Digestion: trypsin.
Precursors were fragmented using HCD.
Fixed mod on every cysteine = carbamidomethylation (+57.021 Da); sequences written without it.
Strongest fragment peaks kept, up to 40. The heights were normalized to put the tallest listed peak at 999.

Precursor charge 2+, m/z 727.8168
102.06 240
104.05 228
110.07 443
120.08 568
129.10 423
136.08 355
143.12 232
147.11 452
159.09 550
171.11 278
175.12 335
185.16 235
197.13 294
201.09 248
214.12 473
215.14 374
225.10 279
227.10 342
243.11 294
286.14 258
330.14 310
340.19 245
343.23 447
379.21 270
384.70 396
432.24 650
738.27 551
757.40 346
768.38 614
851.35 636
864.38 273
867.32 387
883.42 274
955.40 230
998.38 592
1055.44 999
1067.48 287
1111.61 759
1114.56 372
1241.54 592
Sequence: VNWGFLCQCDR (confidence 0.99)
Modified residues: only the fixed ones; Formula: C62H91N19O18S2; Monoisotopic mass: 1453.6231 Da; Mass error: -2.8 ppm
Peaks accounted for:
102.06 240 ?
104.05 228 ?
110.07 443 ?
120.08 568 imm(F)
129.10 423 ?
136.08 355 ?
143.12 232 ?
147.11 452 ?
159.09 550 imm(W)
171.11 278 ?
175.12 335 y1
185.16 235 ?
197.13 294 ?
201.09 248 ?
214.12 473 b2
215.14 374 ?
225.10 279 ?
227.10 342 ?
243.11 294 ?
286.14 258 ?
330.14 310 ?
340.19 245 ?
343.23 447 ?
379.21 270 ?
384.70 396 ?
432.24 650 ?
738.27 551 y5
757.40 346 ?
768.38 614 ?
851.35 636 y6
864.38 273 ?
867.32 387 ?
883.42 274 ?
955.40 230 ?
998.38 592 ?
1055.44 999 y8
1067.48 287 ?
1111.61 759 ?
1114.56 372 ?
1241.54 592 y9